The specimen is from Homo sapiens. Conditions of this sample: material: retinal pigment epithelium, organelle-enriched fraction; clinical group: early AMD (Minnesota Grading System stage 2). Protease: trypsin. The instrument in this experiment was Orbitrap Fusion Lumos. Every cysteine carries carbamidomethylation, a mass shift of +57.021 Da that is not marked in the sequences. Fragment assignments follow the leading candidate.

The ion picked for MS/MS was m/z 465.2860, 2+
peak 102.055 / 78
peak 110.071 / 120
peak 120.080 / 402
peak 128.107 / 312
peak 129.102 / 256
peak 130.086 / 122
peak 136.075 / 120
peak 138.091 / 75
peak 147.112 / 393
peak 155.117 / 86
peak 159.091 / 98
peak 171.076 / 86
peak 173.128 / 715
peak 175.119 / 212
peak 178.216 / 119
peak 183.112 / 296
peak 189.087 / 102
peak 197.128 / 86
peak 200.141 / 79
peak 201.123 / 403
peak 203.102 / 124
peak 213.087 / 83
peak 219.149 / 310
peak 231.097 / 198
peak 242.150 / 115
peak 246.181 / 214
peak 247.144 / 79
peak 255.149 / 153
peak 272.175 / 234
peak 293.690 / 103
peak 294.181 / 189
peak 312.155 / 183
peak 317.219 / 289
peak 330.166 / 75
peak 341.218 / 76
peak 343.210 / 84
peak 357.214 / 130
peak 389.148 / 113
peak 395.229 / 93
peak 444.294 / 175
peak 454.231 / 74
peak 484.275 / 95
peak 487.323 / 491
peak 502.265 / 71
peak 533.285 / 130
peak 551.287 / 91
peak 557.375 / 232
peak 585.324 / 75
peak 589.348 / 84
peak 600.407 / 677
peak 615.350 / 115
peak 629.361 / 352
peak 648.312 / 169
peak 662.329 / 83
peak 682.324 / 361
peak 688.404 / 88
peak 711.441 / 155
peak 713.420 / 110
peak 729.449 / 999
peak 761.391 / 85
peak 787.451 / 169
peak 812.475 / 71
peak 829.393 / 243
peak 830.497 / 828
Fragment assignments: [(147.112, "y(1) +K"), (246.181, "y(2) +V"), (317.219, "y(3) +A"), (487.323, "y(5) +GL"), (600.407, "y(6) +L"), (729.449, "y(7) +E"), (830.497, "y(8) +T"), (201.123, "b(2) +VT"), (330.166, "b(3) +E"), (129.102, "y(1)-H2O"), (130.086, "y(1)-NH3"), (711.441, "y(7)-H2O"), (183.112, "b(2)-H2O"), (312.155, "b(3)-H2O"), (173.128, "a(2)"), (203.102, "internal-TE-CO"), (213.087, "internal-TE-H2O"), (231.097, "internal-TE"), (242.150, "internal-GLA"), (341.218, "internal-GLAV"), (102.055, "E immonium")]
Candidate peptides: {"VTELGLAVK": "near certain"}
Mods: none
Molecular formula: C42H76N10O13
Calculated monoisotopic mass: 928.5593 Da
Source protein: Rootletin (CROCC, Q5TZA2)
Neutral mass: 928.557 Da
Order not shown by the fragments: G5-L6